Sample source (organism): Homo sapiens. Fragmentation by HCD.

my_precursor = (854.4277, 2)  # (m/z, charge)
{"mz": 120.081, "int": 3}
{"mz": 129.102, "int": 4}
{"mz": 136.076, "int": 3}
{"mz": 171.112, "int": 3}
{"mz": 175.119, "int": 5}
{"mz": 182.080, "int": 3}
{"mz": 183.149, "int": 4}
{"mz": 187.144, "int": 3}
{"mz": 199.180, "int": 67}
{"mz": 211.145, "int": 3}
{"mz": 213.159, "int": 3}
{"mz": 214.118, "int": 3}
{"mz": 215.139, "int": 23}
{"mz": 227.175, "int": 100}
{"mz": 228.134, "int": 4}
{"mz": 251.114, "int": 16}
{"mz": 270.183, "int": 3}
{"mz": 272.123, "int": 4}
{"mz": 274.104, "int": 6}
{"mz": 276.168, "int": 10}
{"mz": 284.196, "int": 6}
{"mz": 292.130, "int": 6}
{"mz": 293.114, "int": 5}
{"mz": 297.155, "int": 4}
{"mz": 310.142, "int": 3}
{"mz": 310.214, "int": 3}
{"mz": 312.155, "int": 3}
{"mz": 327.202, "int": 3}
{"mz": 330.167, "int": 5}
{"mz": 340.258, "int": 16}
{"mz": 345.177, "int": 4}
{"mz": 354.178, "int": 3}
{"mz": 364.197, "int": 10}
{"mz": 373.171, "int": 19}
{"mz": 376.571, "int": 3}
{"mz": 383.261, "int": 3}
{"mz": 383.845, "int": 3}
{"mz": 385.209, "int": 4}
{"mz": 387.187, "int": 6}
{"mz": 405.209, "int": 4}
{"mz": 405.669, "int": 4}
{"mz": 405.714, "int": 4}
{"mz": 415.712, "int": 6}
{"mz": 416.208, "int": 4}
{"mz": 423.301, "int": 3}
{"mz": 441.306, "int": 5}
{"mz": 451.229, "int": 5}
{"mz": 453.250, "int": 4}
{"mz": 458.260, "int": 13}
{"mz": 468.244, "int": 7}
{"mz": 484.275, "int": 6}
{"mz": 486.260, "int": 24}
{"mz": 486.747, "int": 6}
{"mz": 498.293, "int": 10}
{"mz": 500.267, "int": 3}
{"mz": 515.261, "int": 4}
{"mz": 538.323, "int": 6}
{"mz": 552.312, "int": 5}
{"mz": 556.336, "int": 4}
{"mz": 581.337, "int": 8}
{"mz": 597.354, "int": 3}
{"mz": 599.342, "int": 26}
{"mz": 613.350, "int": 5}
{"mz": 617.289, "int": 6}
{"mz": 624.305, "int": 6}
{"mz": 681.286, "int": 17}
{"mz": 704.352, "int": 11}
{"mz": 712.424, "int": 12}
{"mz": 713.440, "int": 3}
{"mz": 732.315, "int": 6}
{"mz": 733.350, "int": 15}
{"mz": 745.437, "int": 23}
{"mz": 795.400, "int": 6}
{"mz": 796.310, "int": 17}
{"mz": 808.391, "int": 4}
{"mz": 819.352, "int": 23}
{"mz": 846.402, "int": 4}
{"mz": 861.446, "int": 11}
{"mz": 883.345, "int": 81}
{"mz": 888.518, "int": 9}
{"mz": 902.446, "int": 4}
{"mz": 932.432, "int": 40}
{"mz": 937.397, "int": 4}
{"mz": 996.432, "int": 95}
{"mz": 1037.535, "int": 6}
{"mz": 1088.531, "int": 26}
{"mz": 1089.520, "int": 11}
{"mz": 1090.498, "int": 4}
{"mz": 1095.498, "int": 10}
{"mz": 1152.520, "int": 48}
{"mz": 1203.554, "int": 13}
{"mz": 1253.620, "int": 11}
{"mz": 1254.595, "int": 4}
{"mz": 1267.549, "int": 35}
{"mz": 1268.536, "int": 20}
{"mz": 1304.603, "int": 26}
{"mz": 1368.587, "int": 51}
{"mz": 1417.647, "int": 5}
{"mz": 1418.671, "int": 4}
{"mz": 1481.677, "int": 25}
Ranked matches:
* LIITDGVISDM(+15.99)EETR, probability 0.99
Modified residues: oxidation on M11
Formula: C71H122N18O28S
Theoretical neutral mass: 1706.8397 Da
Precursor error: +0.7 ppm
Intensity explained: 65%
Taxon: Homo sapiens
Order not shown by the fragments: M11-E12
Identified fragments: b2 = 227.175, y8 = 996.432, y7 = 883.345, a2 = 199.180, y12 = 1368.587, y10 = 1152.520, y8-CH4SO = 932.432, y11 = 1267.549, y12-CH4SO = 1304.603, y13 = 1481.677, internal IT = 215.139, y7-CH4SO = 819.352, internal TDGV = 373.171, y5 = 681.286, y6 = 796.310, b3 = 340.258, y11-CH4SO = 1203.554, b7 = 712.424, y9 = 1095.498, y2 = 276.168, b5-H2O = 538.323, y5-CH4SO = 617.289, y6-CH4SO = 732.315, internal ITDG = 387.187, internal TDG = 274.104, b4 = 441.306, y1 = 175.119, internal ITD = 330.167, b6 = 613.350, internal DGV = 272.123, internal DGVI = 385.209, b5 = 556.336, y3 = 405.209, internal IT-CO = 187.144, internal ITD-H2O = 312.155, b4-H2O = 423.301, internal VI = 213.159, internal GVI = 270.183